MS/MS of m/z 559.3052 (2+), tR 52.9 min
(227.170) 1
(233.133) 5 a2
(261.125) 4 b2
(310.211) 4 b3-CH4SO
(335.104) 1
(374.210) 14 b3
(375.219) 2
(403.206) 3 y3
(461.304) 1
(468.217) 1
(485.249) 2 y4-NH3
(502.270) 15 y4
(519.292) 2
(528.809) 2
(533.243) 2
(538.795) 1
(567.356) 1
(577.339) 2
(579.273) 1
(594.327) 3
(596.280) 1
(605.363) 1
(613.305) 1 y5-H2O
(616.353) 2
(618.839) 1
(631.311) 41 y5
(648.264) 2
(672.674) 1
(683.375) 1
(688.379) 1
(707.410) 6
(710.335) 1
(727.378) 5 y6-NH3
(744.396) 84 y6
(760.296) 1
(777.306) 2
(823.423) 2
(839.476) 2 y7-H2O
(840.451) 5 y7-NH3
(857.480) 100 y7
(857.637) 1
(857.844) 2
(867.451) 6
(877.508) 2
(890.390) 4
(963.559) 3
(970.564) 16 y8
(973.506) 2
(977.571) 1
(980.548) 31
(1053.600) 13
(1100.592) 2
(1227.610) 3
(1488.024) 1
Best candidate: M[Oxidation]ILLEVNNR
P(correct): 0.99
Also possible: n/a
Bond coverage: 6 of 8 | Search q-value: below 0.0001 | Protein: Actin-related protein 2/3 complex subunit 2 (ARPC2, O15144) | Protein positions: 1-9 | Species: Homo sapiens | Measured neutral mass: 1116.596 Da

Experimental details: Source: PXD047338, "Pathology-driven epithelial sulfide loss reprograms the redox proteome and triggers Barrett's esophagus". The analysed material came from Homo sapiens. Sample details: material: esophageal biopsy. Digested with trypsin. MS instrument: timsTOF Pro 2.